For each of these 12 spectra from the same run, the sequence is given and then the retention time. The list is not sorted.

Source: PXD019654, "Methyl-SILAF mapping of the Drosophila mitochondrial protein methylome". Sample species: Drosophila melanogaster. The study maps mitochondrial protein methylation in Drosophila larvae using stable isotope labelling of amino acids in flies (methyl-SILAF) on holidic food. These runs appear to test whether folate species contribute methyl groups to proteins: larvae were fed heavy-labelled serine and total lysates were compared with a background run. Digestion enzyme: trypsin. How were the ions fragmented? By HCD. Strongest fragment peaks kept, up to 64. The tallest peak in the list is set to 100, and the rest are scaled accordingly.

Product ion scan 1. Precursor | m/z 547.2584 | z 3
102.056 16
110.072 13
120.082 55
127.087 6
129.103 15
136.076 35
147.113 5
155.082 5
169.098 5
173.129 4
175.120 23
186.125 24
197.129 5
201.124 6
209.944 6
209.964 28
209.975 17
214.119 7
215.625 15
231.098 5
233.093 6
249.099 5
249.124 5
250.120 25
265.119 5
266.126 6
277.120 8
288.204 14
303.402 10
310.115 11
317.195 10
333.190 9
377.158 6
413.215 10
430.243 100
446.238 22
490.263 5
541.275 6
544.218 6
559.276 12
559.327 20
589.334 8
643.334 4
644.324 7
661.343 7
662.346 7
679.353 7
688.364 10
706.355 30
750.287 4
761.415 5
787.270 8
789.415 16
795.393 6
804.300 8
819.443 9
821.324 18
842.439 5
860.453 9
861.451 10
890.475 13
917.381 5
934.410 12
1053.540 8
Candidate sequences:
#1 NYGDHYAIFEPGTR - secure
Labelled peaks:
mz,ion
102.056,imm E
110.072,imm H
120.082,imm F
127.087,PG-CO internal
136.076,imm Y
155.082,PG internal
175.120,y1
215.625,y4++
249.124,FE-CO internal
250.120,a2
277.120,FE internal
310.115,GDH internal
333.190,y3
413.215,y4-NH3
430.243,y4
541.275,y5-H2O
706.355,y6
750.287,b6
804.300,b7-NH3
819.443,y7
821.324,b7
890.475,y8
917.381,b8-NH3
934.410,b8
1053.540,y9
RT (min): 90.3

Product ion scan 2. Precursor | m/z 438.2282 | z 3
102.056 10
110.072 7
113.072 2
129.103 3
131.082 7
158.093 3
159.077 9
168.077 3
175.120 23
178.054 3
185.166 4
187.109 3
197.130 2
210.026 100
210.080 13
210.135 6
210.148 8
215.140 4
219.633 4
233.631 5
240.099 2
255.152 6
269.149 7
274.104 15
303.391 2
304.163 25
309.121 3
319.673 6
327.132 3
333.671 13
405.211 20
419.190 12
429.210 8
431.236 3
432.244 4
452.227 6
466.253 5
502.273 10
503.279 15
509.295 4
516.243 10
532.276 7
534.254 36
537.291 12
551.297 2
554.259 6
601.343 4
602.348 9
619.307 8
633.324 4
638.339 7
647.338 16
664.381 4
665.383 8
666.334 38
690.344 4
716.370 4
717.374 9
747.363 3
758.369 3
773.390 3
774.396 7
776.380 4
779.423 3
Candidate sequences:
#1 HRTAAEIETER - secure
Labelled peaks:
mz,ion
102.056,imm E
110.072,imm H
158.093,y1-NH3
175.120,y1
233.631,b4++
269.149,b5++
304.163,y2
333.671,b6++
405.211,y3
466.253,b4
509.295,a5
516.243,y4-H2O
534.254,y4
537.291,b5
638.339,a6
647.338,y5
666.334,b6
758.369,y6-H2O
776.380,y6
779.423,b7
RT (min): 43.3

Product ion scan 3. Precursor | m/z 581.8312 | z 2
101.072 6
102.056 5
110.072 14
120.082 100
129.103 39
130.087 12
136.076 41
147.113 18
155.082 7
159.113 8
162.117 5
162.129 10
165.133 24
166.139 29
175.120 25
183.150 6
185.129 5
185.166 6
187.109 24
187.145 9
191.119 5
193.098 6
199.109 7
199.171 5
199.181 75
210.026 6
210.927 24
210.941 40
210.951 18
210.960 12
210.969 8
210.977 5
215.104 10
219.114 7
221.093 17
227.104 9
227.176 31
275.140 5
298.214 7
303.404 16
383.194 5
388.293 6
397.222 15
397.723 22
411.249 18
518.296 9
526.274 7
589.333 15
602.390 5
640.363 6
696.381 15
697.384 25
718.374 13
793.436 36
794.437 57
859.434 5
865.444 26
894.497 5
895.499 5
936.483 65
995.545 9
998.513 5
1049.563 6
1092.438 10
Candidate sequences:
#1 IIAFEANGSLK - secure
Labelled peaks:
mz,ion
102.056,imm E
120.082,imm F
129.103,y1-H2O
130.087,y1-NH3
147.113,y1
199.181,a2
227.176,b2
298.214,b3
518.296,y5
589.333,y6
718.374,y7
865.444,y8
936.483,y9
1049.563,y10
Apparently also in the isolation window: YGFPGLDHVR, charge 2, m/z 580.80; its peaks: y1 175.120, b2 221.093, y3 411.249, y4 526.274, y6 696.381, y7 793.436
RT (min): 93.3

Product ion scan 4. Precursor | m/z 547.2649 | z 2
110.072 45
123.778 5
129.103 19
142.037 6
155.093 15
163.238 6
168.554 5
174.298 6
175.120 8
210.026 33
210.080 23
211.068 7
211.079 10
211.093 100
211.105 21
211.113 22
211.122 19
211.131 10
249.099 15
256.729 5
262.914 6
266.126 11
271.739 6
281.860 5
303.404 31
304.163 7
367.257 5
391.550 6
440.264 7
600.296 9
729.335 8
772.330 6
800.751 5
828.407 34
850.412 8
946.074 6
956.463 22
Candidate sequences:
#1 HQVEC[Carbamidomethyl]PAPR - secure
Labelled peaks:
mz,ion
110.072,imm H
175.120,y1
249.099,b2-NH3
266.126,b2
440.264,y4
600.296,y5
729.335,y6
828.407,y7
956.463,y8
RT (min): 39.3

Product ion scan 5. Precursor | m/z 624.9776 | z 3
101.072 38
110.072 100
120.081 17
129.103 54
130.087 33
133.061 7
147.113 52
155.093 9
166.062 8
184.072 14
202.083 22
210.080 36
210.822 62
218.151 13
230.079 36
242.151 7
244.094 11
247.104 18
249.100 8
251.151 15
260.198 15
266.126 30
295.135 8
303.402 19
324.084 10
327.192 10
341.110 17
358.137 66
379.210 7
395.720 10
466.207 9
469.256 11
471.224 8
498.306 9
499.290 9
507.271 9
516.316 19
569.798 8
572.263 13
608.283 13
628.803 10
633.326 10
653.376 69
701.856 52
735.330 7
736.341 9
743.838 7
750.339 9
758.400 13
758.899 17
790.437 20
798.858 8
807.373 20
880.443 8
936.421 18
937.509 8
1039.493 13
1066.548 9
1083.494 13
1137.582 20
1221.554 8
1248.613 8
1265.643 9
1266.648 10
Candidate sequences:
#1 NDQIHQAEFHHQQIK - secure
Labelled peaks:
mz,ion
101.072,imm Q
110.072,imm H
120.081,imm F
129.103,y1-H2O
130.087,y1-NH3
147.113,y1
202.083,a2
230.079,b2
242.151,QI internal
244.094,DQ internal
251.151,IH internal
260.198,y2
266.126,HQ internal
327.192,y5++
341.110,b3-NH3
358.137,b3
379.210,QIH internal
395.720,y6++
466.207,HQAE internal
469.256,y7++
471.224,b4
498.306,y4-H2O
499.290,y4-NH3
507.271,QIHQ internal
516.316,y4
608.283,b5
633.326,y10++
653.376,y5
701.856,y11++
736.341,b6
758.400,y12++
758.899,y12++ isotope
790.437,y6
798.858,b13-NH3++
807.373,b7
936.421,b8
937.509,y7
1066.548,y8
1083.494,b9
1137.582,y9
1248.613,y10-NH3
1265.643,y10
1266.648,y10 isotope
RT (min): 55.4

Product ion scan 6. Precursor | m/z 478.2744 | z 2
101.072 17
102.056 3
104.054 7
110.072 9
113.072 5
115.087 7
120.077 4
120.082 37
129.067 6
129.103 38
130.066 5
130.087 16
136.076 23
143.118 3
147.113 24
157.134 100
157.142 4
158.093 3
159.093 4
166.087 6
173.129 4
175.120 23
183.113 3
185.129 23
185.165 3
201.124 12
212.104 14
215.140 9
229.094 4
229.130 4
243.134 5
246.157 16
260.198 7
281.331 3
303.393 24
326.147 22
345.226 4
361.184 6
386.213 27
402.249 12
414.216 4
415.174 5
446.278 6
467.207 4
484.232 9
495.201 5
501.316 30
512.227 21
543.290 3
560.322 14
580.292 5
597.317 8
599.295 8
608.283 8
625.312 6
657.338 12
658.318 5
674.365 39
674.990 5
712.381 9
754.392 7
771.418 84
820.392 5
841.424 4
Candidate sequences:
#1 ALPNNWLK - secure
Labelled peaks:
mz,ion
129.103,y1-H2O
130.087,y1-NH3
147.113,y1
157.134,a2
159.093,imm W
185.129,b2
212.104,PN internal
229.094,NN internal
260.198,y2
326.147,PNN internal
386.213,y6++
414.216,NWL internal
415.174,NNW internal
446.278,y3
512.227,PNNW internal
543.290,y4-NH3
560.322,y4
625.312,PNNWL internal
657.338,y5-NH3
674.365,y5
754.392,y6-NH3
771.418,y6
RT (min): 95.8

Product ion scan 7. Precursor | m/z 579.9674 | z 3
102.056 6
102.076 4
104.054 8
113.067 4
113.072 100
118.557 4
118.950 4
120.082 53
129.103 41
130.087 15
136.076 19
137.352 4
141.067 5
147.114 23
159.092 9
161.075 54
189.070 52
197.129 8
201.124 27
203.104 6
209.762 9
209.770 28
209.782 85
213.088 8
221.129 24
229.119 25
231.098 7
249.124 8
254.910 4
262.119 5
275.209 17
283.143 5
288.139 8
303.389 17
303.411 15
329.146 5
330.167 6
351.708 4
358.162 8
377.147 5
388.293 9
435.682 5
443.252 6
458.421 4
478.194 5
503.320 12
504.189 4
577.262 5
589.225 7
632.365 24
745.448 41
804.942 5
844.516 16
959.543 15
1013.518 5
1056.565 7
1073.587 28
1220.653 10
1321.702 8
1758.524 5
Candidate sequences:
#1 GMVETFNDVLEDIKK - secure
Labelled peaks:
mz,ion
102.056,imm E
104.054,imm M
120.082,imm F
129.103,y1-H2O
130.087,y1-NH3
147.114,y1
161.075,a2
189.070,b2
201.124,VE-CO internal
203.104,ET-CO internal
213.088,ET-H2O internal
221.129,TF-CO internal
229.119,VE internal
231.098,ET internal
249.124,TF internal
262.119,FN internal
275.209,y2
288.139,b3
329.146,NDV internal
330.167,VET internal
358.162,LED internal
377.147,FND internal
388.293,y3
478.194,TFND internal
503.320,y4
632.365,y5
745.448,y6
844.516,y7
959.543,y8
1056.565,y9-NH3
1073.587,y9
1220.653,y10
1321.702,y11
RT (min): 134.3

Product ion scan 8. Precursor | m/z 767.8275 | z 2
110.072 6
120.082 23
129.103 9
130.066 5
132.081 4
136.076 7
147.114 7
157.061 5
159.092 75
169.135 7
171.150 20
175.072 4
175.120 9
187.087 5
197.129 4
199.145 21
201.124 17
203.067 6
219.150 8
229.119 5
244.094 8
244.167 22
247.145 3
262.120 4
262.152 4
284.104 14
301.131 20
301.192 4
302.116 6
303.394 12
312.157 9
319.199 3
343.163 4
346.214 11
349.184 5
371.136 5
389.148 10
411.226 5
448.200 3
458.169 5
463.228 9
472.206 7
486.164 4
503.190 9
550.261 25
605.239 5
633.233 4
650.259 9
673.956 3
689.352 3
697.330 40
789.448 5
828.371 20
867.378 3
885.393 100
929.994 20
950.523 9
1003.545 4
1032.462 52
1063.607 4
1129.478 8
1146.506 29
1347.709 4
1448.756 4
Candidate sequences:
#1 SDWNFGMFSNSSR - secure
Labelled peaks:
mz,ion
120.082,imm F
159.092,imm W
175.072,a2
175.120,y1
203.067,b2
262.120,NF internal
262.152,y2
301.131,WN internal
302.116,DW internal
349.184,y3
371.136,b3-H2O
389.148,b3
448.200,WNF internal
463.228,y4
486.164,b4-NH3
503.190,b4
550.261,y5
633.233,b5-NH3
650.259,b5
697.330,y6
828.371,y7
867.378,y8-H2O
885.393,y8
1032.462,y9
1129.478,y10-NH3
1146.506,y10
Apparently also in the isolation window: DINELTESIYIPK, charge 2, m/z 767.91; its peaks: y1 147.114, b2 229.119, y2 244.167, b3 343.163, b4 472.206, y8 950.523, y9 1063.607
RT (min): 120.9

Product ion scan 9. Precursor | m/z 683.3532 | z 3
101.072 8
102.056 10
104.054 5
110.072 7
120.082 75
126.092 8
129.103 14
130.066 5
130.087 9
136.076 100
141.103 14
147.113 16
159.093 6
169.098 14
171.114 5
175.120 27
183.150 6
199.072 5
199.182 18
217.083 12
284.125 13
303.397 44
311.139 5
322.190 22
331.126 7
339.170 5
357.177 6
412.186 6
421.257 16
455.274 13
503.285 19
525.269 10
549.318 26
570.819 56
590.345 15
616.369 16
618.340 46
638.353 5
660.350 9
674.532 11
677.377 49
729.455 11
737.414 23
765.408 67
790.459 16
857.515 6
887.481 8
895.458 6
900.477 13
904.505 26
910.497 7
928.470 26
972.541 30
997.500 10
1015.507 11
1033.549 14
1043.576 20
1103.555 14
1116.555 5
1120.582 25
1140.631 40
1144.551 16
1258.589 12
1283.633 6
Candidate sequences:
#1 RGLAGYFYSENLQQVFR - secure
Labelled peaks:
mz,ion
101.072,imm Q
102.056,imm E
120.082,imm F
136.076,imm Y
171.114,GL internal
175.120,y1
199.072,SE-H2O internal
217.083,SE internal
311.139,YF internal
322.190,y2
331.126,SEN internal
339.170,ENL-H2O internal
357.177,ENL internal
421.257,y3
455.274,b5
549.318,y4
590.345,a6
618.340,b6
660.350,y5-NH3
677.377,y5
737.414,a7
765.408,b7
790.459,y6
887.481,y7-NH3
900.477,a8
904.505,y7
928.470,b8
997.500,b9-H2O
1015.507,b9
1033.549,y8
1103.555,y9-NH3
1116.555,a10
1120.582,y9
1144.551,b10
1258.589,b11
RT (min): 128.5

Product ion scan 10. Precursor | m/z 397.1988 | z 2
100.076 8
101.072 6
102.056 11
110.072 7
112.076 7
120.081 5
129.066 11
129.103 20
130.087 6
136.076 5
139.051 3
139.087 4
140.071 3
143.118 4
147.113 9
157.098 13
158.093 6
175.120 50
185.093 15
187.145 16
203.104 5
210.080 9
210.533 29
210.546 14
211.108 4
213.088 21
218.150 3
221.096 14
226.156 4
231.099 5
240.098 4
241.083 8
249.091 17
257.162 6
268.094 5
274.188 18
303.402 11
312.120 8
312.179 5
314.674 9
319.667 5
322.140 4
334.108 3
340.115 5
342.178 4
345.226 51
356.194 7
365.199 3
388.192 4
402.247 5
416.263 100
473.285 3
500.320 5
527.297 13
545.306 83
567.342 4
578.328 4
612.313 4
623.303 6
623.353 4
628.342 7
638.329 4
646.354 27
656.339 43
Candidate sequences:
#1 M[Oxidation]TEAAVR - secure
Labelled peaks:
mz,ion
102.056,imm E
158.093,y1-NH3
175.120,y1
185.093,b2-CH4SO
203.104,TE-CO internal
213.088,TE-H2O internal
221.096,a2
231.099,TE internal
249.091,b2
257.162,y2-NH3
274.188,y2
314.674,y6-H2O++
345.226,y3
365.199,parent-CH4SO++
388.192,parent-H2O++
416.263,y4
527.297,y5-H2O
545.306,y5
628.342,y6-H2O
646.354,y6
RT (min): 35.4

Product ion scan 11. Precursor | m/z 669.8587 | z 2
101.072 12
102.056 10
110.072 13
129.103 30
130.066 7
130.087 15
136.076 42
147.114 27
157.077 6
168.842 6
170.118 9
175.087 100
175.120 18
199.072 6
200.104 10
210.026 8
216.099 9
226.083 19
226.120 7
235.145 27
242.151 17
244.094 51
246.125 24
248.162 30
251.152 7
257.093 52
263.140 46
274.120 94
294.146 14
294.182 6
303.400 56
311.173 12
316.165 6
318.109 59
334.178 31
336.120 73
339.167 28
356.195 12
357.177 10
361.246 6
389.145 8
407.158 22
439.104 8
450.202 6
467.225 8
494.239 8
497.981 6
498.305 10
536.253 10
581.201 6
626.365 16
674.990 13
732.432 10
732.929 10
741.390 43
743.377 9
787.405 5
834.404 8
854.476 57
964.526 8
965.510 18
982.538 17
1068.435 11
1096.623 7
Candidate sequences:
#1 ENLQLDQHLTK - secure
Labelled peaks:
mz,ion
101.072,imm Q
102.056,a1
110.072,imm H
129.103,y1-H2O
130.087,y1-NH3
147.114,y1
216.099,a2
226.083,b2-H2O
244.094,b2
248.162,y2
339.167,b3-H2O
356.195,NLQ internal
357.177,b3
361.246,y3
467.225,b4-H2O
494.239,LDQH internal
498.305,y4
626.365,y5
741.390,y6
854.476,y7
964.526,y8-H2O
965.510,y8-NH3
982.538,y8
RT (min): 72.5

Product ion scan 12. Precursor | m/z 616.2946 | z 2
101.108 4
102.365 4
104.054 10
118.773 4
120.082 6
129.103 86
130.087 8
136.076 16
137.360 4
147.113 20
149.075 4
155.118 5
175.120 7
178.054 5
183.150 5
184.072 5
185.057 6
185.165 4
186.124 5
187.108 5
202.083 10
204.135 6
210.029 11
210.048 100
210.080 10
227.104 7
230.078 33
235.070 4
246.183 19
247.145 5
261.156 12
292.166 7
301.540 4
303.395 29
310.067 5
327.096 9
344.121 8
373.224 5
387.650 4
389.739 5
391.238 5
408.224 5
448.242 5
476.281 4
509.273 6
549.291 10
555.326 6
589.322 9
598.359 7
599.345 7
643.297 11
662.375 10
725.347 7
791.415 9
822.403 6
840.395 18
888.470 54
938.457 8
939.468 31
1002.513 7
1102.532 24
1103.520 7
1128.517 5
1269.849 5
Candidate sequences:
#1 NDNPELTSDVK - secure
Labelled peaks:
mz,ion
101.108,imm K
129.103,y1-H2O
130.087,y1-NH3
147.113,y1
202.083,a2
230.078,b2
246.183,y2
327.096,b3-NH3
344.121,b3
448.242,y4
549.291,y5
643.297,PELTSD internal
662.375,y6
791.415,y7
888.470,y8
1002.513,y9
RT (min): 60.5